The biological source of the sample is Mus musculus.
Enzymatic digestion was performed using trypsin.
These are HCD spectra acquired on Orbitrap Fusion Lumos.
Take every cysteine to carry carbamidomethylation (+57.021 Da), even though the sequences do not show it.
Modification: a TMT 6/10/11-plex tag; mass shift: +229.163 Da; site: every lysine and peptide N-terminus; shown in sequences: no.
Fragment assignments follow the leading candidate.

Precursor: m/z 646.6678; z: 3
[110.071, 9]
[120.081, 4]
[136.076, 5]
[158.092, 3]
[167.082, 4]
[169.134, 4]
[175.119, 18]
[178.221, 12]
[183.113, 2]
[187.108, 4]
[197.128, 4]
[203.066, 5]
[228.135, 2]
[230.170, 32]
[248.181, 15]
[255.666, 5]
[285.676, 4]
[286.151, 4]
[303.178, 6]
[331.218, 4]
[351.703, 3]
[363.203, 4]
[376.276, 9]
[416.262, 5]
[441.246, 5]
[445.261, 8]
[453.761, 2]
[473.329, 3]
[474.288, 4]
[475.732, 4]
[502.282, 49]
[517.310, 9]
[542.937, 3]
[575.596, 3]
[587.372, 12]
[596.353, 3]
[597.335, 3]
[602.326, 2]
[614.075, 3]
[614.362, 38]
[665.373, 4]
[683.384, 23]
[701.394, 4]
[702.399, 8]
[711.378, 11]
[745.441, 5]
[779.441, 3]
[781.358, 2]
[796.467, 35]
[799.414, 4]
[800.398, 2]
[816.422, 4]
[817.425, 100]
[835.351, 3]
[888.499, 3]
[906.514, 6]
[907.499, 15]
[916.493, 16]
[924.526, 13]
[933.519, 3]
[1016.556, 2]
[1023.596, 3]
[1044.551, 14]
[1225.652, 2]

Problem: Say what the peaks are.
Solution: y1 175.119; y2 303.178; y3 416.262; y4 517.310; y5 614.362; y6 781.358; b1 331.218; b2 445.261; b3 502.282; b5 702.399; b6 817.425; b7 916.493; b8 1044.551; y1-17 158.092; y2-17 286.151; y5-18 596.353; y5-17 597.335; y6-98 683.384; y7-98 796.467; y8-98 924.526; y9-98 1023.596; y11-98 1225.652; b6-18 799.414; b6-17 800.398; a3 474.288; a7 888.499; a8 1016.556; internal SD 203.066; internal VQ 228.135; intact tag 230.170

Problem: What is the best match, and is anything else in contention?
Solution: TNGISDVQIS(ph)PTLQR
Confidence: 0.99

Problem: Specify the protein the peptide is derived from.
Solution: Tyrosine-protein kinase JAK2 (Jak2, Q62120), residues 514 to 528.

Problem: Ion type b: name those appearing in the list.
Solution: b1, b2, b3, b5, b6, b7 and b8.